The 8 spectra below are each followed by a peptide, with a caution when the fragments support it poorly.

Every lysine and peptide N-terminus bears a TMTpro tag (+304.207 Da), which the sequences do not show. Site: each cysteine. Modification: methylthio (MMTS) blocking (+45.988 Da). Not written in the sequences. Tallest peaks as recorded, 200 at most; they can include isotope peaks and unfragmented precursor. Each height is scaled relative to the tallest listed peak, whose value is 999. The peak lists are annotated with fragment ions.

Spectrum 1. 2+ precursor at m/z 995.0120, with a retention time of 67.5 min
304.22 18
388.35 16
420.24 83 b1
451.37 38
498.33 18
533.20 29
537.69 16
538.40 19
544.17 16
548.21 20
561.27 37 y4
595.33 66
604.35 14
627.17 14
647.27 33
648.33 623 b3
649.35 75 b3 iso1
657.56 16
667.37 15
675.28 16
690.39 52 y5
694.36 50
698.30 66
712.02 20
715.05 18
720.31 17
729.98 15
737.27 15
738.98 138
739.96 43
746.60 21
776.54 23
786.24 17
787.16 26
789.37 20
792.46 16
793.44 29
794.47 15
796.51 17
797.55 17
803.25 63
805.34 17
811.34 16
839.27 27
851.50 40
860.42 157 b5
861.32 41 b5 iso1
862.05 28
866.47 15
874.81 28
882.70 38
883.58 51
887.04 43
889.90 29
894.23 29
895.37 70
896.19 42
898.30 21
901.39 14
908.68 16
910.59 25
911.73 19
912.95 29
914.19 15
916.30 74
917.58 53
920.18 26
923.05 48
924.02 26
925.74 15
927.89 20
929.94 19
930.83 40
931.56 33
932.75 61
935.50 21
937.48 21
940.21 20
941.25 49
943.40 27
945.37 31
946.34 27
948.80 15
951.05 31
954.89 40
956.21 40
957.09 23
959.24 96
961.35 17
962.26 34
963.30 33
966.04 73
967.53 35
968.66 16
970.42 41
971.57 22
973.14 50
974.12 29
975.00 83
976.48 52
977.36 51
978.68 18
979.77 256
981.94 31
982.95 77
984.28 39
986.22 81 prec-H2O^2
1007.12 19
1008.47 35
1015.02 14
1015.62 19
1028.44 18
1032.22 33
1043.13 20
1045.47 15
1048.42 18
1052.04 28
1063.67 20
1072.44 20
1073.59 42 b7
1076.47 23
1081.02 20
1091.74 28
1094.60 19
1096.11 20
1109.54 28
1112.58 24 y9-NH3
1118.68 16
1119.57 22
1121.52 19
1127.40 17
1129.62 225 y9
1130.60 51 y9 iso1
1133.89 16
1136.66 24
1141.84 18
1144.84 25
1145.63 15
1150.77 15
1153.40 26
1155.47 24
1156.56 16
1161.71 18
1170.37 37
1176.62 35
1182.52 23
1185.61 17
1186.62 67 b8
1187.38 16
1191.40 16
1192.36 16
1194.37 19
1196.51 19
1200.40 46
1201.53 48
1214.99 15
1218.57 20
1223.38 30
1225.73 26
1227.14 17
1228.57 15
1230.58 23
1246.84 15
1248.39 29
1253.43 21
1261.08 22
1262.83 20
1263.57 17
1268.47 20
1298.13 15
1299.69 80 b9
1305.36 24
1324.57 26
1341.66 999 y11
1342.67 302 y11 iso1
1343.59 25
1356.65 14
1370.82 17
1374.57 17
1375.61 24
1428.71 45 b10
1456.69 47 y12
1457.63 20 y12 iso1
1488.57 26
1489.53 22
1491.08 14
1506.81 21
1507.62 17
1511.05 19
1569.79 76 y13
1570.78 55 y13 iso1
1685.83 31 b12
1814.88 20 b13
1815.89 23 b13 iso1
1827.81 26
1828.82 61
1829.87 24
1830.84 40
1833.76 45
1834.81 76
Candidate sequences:
1. DLDPN[+0.9840]NVIIEQEER (prob. 0.98)
Modified residues: deamidation on N5 | Formula: C78[13C]7H138N20[15N]2O32 | Share of listed intensity explained: 38% | Bond coverage: 10 of 13 | From protein: Zinc finger CCHC domain-containing protein 17 (ZCCHC17, Q9NP64) | Organism: Homo sapiens | Order not shown by the fragments: P4-N5, N6-V7, Q11-E12

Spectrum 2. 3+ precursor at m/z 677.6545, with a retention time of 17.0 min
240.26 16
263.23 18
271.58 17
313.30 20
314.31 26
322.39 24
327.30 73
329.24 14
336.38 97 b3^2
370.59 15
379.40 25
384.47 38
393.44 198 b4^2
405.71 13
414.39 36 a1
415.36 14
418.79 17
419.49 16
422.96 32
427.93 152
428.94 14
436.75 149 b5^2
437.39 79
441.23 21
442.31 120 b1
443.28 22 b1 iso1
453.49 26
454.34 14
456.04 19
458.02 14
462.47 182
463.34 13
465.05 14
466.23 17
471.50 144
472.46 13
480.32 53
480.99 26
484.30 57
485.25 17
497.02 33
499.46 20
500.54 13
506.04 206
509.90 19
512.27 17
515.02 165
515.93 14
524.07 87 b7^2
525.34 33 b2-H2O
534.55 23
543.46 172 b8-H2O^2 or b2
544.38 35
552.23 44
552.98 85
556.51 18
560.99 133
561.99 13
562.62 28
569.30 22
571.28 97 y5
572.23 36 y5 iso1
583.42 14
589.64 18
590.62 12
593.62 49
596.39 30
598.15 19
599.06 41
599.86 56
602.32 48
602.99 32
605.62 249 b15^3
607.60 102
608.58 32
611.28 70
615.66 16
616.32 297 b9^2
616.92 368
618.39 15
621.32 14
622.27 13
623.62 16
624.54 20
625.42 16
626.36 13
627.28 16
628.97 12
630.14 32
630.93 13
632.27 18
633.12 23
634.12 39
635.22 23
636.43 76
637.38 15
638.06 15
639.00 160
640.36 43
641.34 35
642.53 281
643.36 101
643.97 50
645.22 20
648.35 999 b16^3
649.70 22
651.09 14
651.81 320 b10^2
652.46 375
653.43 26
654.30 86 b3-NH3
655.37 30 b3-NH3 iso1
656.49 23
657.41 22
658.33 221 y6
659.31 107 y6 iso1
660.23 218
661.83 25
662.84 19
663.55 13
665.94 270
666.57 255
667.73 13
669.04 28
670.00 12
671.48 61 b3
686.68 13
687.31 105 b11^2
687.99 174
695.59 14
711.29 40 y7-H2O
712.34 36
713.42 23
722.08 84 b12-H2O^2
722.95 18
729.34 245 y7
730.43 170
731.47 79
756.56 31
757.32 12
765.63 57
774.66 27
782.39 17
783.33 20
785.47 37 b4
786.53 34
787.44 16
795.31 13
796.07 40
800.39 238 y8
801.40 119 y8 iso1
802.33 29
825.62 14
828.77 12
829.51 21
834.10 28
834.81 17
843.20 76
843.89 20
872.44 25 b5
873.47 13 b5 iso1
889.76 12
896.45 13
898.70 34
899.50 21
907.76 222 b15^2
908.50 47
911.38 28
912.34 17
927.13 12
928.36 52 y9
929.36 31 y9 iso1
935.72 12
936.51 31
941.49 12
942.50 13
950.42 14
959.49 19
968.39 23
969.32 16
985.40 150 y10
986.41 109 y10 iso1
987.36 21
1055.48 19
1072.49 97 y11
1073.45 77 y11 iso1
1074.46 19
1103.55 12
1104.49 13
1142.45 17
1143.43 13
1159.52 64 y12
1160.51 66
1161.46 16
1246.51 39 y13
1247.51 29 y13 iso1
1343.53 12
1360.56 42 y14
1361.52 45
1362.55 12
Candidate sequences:
1. HTQNSSSGQAASSHEQA (prob. 0.99)
Modified residues: only the fixed ones | Formula: C74[13C]7H128N26[15N]2O33 | Share of listed intensity explained: 43% | Bond coverage: 13 of 16 | From protein: Filaggrin (FLG, P20930) | Organism: Homo sapiens | Order not shown by the fragments: T2-Q3, S13-E15

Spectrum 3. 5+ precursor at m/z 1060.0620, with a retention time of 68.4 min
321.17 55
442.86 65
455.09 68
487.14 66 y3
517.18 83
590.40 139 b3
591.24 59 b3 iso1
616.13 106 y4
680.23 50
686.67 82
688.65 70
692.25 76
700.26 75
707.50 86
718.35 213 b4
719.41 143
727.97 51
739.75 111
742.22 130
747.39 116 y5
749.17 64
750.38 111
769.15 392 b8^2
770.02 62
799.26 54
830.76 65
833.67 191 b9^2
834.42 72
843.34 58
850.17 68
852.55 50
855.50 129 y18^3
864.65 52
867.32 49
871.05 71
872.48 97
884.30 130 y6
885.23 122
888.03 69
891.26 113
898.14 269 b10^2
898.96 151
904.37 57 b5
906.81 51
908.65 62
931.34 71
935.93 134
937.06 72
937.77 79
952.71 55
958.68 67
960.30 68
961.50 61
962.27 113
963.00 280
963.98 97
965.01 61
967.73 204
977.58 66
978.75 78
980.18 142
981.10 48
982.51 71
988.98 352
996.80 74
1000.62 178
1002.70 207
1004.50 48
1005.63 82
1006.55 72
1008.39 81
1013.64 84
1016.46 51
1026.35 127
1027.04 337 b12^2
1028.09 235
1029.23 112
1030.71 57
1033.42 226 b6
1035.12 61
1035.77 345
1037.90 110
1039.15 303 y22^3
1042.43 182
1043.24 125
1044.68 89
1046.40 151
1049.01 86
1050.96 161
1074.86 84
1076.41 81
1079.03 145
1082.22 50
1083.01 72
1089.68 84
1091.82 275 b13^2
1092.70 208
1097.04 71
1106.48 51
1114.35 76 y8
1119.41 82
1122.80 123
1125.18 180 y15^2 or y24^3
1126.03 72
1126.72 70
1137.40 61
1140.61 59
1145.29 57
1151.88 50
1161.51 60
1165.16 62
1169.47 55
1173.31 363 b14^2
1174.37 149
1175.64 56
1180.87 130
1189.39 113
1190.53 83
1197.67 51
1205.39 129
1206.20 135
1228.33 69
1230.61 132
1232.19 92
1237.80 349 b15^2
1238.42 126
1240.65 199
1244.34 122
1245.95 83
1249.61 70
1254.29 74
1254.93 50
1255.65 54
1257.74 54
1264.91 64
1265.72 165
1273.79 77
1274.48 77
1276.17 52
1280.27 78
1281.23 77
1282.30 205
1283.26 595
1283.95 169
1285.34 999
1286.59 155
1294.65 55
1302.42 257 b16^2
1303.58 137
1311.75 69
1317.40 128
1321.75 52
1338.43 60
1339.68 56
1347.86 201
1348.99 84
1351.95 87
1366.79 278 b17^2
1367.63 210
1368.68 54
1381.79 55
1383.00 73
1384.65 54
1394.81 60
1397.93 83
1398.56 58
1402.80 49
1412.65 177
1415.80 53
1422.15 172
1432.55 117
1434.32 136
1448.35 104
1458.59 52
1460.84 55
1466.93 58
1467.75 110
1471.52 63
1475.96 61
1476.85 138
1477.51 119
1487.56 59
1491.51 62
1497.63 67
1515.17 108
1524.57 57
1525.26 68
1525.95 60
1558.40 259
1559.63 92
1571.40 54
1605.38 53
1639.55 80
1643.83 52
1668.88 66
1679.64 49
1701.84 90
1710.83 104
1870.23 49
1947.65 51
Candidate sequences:
1. EGVQWEAKEEEEEYEEEGEEEGEKEEEDDHMEYCR with an M+1 precursor (prob. 0.99)
Modified residues: only the fixed ones | Formula: C203[13C]21H331N47[15N]6O88S3 | Share of listed intensity explained: 20% | Bond coverage: 18 of 34 | From protein: Chromodomain-helicase-DNA-binding protein 3 (CHD3, Q12873) | Organism: Homo sapiens | Order not shown by the fragments: E1-V3, A7-K8, G18-E27, Y33-R35

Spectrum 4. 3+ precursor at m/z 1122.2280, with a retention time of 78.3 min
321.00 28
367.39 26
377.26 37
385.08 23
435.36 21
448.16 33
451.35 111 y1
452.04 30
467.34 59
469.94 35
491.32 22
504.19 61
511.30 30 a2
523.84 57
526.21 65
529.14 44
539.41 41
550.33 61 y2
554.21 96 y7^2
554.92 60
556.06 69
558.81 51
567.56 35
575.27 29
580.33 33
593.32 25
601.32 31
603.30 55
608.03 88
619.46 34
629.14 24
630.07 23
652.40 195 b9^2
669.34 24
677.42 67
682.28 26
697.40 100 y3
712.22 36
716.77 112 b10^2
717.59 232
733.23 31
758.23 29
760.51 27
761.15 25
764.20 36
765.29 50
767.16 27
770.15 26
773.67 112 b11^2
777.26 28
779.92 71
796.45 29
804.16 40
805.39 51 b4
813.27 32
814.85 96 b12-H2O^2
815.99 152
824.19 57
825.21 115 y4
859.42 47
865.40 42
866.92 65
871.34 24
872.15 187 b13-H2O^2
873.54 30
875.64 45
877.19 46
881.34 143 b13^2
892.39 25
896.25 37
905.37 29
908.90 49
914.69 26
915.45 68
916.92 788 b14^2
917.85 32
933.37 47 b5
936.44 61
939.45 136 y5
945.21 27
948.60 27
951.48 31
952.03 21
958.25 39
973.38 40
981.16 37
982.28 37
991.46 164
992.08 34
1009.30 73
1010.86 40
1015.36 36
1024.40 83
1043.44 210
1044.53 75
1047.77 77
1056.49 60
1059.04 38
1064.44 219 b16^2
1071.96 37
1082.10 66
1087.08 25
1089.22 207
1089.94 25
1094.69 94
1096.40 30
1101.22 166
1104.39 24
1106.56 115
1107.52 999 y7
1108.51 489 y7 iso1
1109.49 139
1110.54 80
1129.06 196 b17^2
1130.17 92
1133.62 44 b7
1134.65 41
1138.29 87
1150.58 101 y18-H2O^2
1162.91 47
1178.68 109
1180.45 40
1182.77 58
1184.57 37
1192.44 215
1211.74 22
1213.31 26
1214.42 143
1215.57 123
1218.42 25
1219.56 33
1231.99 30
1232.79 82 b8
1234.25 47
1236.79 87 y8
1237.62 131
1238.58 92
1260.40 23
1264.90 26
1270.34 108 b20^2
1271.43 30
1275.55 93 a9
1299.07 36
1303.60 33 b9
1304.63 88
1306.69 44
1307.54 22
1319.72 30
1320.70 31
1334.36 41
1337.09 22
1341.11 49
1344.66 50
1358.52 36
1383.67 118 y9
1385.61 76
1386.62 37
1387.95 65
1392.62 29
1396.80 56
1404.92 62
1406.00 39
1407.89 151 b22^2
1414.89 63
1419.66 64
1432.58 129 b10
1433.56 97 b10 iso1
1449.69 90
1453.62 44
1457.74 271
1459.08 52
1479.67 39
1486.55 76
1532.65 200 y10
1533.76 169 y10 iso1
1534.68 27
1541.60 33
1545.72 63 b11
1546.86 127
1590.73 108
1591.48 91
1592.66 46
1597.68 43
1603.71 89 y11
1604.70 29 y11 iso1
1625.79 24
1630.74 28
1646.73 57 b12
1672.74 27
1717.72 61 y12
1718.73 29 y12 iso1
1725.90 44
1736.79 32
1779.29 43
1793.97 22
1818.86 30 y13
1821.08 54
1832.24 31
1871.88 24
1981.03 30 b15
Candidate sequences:
1. AYHEQLSVAEITNACFEPANQM[+15.9949]VK with an M+1 precursor (prob. 0.98)
Modified residues: oxidation on M22 | Formula: C134[13C]14H233N33[15N]4O45S3 | Share of listed intensity explained: 41% | Bond coverage: 18 of 23 | Order not shown by the fragments: A1-E4, L6-S7, P18-A19

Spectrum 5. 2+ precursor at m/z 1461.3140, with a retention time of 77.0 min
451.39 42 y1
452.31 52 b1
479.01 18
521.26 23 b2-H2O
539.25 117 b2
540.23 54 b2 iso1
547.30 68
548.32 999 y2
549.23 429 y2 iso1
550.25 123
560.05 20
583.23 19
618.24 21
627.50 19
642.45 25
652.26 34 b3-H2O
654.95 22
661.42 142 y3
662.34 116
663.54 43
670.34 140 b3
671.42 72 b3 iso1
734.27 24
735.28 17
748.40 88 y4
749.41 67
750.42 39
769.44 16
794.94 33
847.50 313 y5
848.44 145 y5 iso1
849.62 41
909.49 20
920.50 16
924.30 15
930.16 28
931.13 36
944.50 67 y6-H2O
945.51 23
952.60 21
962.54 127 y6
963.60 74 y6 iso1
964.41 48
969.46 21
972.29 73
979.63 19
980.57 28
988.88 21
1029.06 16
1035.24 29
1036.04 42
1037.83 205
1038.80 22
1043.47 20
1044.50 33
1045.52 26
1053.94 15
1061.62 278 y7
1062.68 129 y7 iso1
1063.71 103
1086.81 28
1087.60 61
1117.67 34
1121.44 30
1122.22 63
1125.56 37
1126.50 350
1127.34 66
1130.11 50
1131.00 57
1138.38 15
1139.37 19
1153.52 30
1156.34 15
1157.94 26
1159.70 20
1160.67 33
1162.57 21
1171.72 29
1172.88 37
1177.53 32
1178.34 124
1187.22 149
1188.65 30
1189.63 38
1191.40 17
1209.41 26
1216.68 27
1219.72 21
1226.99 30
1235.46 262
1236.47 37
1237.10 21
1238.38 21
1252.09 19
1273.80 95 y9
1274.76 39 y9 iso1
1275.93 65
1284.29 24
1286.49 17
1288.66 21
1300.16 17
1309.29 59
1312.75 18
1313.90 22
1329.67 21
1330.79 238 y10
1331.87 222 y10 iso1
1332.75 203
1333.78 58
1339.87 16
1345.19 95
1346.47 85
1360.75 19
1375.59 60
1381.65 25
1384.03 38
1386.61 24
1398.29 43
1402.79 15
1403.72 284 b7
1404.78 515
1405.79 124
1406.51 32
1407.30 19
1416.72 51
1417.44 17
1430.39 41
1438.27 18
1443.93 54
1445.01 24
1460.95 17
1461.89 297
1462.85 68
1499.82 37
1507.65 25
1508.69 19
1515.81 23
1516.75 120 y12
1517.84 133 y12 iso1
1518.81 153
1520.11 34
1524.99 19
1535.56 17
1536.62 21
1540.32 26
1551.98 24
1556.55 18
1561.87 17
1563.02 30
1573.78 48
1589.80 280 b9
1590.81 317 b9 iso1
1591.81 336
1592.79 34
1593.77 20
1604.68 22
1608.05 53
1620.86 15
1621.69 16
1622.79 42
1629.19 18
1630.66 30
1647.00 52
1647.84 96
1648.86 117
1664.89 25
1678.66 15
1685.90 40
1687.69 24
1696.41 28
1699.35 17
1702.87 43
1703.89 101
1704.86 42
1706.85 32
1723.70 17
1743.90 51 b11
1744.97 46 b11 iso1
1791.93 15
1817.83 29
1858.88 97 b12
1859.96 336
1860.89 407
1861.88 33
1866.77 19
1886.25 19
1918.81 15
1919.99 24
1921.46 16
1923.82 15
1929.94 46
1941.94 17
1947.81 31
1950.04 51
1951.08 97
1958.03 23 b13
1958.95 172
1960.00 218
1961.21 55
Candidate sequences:
1. FSMPGFKGEGPDVDVSLPK with an M+2 precursor (prob. 0.99)
Modified residues: only the fixed ones | Formula: C115[13C]21H214N24[15N]6O37S | Share of listed intensity explained: 37% | Bond coverage: 14 of 18 | From protein: Neuroblast differentiation-associated protein AHNAK (AHNAK, Q09666) | Organism: Homo sapiens | Order not shown by the fragments: P4-K7, G8-E9

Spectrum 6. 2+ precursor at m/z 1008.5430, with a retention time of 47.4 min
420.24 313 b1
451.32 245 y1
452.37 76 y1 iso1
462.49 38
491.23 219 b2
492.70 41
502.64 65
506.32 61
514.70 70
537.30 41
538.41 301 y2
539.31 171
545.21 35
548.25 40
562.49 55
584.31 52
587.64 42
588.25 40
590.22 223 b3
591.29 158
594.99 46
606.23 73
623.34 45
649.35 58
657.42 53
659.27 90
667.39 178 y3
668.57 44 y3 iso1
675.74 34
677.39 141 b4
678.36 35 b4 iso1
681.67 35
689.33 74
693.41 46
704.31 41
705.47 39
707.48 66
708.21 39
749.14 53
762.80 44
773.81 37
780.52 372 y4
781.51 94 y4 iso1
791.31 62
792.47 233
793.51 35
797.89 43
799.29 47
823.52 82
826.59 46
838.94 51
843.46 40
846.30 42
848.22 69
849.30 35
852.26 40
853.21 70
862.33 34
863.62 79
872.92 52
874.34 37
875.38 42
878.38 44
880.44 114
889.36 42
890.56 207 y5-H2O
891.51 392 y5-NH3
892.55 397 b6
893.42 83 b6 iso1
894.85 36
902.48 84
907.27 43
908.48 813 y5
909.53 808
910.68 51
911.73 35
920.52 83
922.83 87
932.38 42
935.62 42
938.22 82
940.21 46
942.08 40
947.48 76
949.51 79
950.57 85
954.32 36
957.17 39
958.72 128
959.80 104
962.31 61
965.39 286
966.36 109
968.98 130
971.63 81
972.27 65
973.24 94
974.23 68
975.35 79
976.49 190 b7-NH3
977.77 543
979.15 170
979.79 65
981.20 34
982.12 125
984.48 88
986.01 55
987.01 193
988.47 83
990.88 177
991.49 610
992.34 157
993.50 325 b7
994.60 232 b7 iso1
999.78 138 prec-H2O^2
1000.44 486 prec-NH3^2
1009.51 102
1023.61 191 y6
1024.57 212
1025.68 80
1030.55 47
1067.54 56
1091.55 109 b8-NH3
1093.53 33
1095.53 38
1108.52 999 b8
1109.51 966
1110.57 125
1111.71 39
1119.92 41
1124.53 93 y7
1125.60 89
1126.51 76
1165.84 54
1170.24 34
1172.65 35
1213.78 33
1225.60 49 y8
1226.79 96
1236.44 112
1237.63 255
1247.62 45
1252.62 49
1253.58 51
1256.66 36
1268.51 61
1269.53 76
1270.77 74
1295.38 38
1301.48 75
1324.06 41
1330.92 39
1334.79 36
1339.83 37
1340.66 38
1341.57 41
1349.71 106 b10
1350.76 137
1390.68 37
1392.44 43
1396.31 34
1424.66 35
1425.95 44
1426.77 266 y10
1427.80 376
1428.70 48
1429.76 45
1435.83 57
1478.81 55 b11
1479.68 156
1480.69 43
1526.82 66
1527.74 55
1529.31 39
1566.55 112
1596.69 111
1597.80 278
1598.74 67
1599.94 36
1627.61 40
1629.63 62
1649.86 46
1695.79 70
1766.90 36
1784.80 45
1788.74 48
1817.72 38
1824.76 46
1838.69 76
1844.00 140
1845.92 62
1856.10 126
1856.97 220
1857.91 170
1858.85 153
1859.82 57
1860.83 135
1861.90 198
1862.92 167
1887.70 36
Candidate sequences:
1. DAVSNTTN[+0.9840]QLESK (prob. 0.99)
Modified residues: deamidation on N8 | Formula: C72[13C]14H144N18[15N]4O32 | Share of listed intensity explained: 32% | Bond coverage: 12 of 12 | From protein: Kinectin (KTN1, Q86UP2) | Organism: Homo sapiens | Order not shown by the fragments: none

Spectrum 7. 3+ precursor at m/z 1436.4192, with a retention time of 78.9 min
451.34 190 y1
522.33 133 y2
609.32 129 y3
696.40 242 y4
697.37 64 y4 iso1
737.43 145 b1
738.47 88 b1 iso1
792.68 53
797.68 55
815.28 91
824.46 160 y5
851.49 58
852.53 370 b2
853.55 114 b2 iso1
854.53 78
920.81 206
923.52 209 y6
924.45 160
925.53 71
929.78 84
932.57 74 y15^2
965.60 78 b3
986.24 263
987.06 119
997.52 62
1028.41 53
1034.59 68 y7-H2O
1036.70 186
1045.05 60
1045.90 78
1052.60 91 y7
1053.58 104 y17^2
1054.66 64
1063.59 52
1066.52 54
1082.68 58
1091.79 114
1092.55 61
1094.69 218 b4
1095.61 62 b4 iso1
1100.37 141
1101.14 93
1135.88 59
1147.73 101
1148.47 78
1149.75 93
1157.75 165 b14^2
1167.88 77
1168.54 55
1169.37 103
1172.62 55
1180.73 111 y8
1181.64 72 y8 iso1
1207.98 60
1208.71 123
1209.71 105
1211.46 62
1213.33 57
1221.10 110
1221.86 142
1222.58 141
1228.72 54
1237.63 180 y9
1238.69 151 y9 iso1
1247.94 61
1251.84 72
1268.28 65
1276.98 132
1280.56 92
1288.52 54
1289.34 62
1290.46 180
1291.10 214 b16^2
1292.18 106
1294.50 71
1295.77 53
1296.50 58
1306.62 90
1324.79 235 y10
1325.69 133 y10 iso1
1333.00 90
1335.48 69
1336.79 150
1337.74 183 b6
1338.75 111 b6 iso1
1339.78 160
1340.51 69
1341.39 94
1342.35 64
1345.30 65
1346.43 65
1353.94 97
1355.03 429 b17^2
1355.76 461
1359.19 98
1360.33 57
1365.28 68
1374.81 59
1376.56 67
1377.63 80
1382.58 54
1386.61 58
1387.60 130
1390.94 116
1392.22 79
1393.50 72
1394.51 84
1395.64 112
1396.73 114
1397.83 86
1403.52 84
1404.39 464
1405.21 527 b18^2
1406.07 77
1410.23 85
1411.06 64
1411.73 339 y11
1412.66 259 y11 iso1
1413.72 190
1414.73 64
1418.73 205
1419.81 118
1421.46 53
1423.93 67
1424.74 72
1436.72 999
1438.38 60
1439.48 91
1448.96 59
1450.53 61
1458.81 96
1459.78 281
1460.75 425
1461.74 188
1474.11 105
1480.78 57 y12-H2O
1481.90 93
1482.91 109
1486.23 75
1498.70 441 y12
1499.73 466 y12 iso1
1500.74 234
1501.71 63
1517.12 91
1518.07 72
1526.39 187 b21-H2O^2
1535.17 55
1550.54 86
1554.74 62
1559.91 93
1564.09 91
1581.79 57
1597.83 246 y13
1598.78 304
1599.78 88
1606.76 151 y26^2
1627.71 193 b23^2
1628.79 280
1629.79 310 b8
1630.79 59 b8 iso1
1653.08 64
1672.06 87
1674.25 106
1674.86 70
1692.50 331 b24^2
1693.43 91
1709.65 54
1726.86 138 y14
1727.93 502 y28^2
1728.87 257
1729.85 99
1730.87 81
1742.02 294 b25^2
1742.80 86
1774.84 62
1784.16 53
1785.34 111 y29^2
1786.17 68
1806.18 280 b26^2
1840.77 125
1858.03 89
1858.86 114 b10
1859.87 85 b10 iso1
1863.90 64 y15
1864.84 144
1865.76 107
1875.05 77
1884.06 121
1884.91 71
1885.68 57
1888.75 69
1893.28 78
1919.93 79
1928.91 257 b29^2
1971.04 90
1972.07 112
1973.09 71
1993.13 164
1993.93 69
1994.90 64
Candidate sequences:
1. KDIEN[+0.9840]QYETQITQIEHEVSSSGQEVQSSAK with an M+1 precursor (prob. 0.45)
2. KDIENQYETQITQ[+0.9840]IEHEVSSSGQEVQSSAK with an M+1 precursor (prob. 0.15)
3. KDIENQYETQ[+0.9840]ITQIEHEVSSSGQEVQSSAK with an M+1 precursor (prob. 0.15)
4. KDIENQ[+0.9840]YETQITQIEHEVSSSGQEVQSSAK with an M+1 precursor (prob. 0.10)
From protein: Keratin, type I cytoskeletal 9 (KRT9, P35527) | Organism: Homo sapiens

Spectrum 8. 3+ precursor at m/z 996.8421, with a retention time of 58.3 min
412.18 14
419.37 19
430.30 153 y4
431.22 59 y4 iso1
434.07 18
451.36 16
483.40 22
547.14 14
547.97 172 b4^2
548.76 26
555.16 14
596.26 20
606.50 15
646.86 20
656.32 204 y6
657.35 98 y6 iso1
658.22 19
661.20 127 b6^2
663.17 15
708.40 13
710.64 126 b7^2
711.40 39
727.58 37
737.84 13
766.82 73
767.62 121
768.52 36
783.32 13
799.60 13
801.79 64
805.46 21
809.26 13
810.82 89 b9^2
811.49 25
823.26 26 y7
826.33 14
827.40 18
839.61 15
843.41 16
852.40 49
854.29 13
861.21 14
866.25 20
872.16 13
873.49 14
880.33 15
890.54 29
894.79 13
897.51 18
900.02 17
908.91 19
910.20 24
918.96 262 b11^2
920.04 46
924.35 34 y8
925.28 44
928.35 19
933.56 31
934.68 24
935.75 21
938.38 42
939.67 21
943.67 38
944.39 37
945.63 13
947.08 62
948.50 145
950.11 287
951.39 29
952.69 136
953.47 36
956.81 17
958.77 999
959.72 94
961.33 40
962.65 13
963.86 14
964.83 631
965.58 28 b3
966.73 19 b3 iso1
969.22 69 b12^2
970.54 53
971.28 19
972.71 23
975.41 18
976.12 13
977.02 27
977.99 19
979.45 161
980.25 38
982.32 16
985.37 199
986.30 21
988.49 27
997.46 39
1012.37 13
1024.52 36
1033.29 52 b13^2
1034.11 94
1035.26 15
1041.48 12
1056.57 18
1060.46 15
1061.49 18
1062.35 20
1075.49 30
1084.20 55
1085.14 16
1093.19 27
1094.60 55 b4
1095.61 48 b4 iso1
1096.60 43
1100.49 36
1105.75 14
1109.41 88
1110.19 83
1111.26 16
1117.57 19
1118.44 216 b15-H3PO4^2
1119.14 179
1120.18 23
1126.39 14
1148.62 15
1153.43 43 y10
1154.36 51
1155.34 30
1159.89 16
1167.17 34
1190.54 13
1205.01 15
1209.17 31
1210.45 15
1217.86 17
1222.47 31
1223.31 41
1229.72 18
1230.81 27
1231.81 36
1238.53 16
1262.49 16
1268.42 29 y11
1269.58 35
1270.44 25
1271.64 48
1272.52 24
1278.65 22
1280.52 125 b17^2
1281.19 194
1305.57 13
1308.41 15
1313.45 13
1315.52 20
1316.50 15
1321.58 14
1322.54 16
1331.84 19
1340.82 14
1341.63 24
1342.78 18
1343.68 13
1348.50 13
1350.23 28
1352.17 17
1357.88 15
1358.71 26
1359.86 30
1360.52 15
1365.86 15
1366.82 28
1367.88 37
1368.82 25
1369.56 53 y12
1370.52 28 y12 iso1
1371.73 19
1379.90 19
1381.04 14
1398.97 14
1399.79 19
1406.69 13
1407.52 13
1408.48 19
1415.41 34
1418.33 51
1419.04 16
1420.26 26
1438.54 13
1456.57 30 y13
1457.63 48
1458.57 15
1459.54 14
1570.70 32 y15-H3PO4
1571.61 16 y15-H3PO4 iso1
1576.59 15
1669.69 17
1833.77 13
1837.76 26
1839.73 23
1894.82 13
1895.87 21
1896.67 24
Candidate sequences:
1. EKVEPEVLSTDTQTS[+79.9663]PEPGTR (prob. 0.95)
Modified residues: phosphorylation on S15 | Formula: C112[13C]14H209N28[15N]4O48P | Share of listed intensity explained: 23% | Bond coverage: 13 of 20 | From protein: Lysine-specific demethylase 5A (KDM5A, P29375) | Organism: Homo sapiens | Order not shown by the fragments: E1-V3, P5-E6, P16-E17, P18-R21

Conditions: The sample was obtained from Homo sapiens. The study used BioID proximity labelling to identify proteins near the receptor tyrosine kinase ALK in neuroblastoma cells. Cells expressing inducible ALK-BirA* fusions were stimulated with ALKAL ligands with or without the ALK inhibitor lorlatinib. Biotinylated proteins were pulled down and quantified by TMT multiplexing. Streptavidin pull-down of biotinylated proteins, on-bead LysC/trypsin digestion, TMTpro 16-plex labelling, high-pH reversed-phase fractionation into 5 fractions; nanoLC C18 on Orbitrap Fusion Lumos, SPS-MS3 reporter quantitation. Experimental condition: strain: neuroblastoma cell line expressing inducible ALK-BirA*; material: cells; extract: streptavidin pull-down of biotinylated proteins. Protease for the digest: trypsin. Fragmentation by CID; spectra measured on Orbitrap Fusion Lumos. Expect fragment mass errors of up to 0.5 m/z.